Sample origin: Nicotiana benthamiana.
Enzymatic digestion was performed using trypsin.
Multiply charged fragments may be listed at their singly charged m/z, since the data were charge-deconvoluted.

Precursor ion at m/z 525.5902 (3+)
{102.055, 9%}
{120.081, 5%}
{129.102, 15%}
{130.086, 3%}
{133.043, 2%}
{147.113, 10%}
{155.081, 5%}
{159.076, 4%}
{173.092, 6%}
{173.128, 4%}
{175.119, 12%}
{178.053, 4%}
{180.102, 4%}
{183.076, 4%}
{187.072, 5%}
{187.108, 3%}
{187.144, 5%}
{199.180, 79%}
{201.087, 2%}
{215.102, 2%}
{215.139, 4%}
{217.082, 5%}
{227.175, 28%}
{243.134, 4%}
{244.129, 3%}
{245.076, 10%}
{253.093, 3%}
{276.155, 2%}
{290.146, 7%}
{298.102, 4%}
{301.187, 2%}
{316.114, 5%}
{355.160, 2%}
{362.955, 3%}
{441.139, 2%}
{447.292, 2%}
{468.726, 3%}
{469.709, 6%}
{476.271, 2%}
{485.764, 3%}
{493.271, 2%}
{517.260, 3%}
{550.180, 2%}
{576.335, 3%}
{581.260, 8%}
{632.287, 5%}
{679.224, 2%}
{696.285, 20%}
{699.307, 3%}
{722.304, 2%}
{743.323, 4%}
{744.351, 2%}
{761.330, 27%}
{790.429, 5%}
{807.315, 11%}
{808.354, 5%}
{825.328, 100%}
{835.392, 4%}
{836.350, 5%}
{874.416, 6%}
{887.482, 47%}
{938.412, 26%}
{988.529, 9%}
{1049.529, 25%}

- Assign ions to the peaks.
  887.48 y8 | 129.10 y1-H2O | 147.11 y1 | 988.53 y9 | 102.06 a1 | 173.09 a2 | 790.43 y7 | 316.11 b3 | 298.10 b3-H2O | 183.08 b2-H2O | 130.09 y1-NH3 | 485.76 y9-H2O++ | 576.34 y5 | 447.29 y4 | 201.09 b2

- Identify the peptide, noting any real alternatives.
  EADEAATPDVETAKK (prob. 99%)

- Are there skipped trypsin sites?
  Missed sites: 1, after K14.

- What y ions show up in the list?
  y1, y4, y5, y7, y8 and y9.

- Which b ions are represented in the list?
  b2 and b3.

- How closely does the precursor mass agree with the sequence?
  Theoretical m/z 525.5897; mass error +1.0 ppm.